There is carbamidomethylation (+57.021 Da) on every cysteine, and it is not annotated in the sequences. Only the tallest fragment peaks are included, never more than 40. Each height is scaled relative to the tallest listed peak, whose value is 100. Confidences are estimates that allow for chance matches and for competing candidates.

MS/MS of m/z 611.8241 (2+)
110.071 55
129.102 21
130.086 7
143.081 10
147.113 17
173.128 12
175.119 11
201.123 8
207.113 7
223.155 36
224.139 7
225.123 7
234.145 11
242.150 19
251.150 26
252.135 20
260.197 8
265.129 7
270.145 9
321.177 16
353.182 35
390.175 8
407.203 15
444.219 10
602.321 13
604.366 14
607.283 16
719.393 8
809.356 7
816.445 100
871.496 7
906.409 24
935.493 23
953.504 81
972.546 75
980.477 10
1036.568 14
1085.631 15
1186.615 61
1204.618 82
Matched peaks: 110.071 Imm-H | 129.102 y1-H2O | 130.086 y1-NH3 | 143.081 a1 | 147.113 y1 | 173.128 internal-IS-CO | 201.123 internal-IS | 234.145 y2 | 242.150 a2 | 252.135 b2-H2O | 270.145 b2 | 321.177 y3 | 390.175 b3-NH3 | 407.203 b3 | 604.366 y6 | 719.393 y7 | 816.445 y8 | 935.493 y9-H2O | 953.504 y9
Possible identities:
  [Acetyl]-QVHPDIGISSK | 55%
Observed mass: 1221.634 Da

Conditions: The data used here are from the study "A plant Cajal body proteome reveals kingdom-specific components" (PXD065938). Derived from Nicotiana benthamiana. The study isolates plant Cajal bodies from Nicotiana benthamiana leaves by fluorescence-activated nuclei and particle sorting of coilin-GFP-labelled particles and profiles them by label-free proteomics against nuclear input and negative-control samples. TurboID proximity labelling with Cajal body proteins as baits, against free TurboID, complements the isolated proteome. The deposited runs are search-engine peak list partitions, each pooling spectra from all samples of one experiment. Digested with trypsin. These are deconvoluted peaks, so an ion of higher charge, the precursor included, can appear at its 1+ m/z.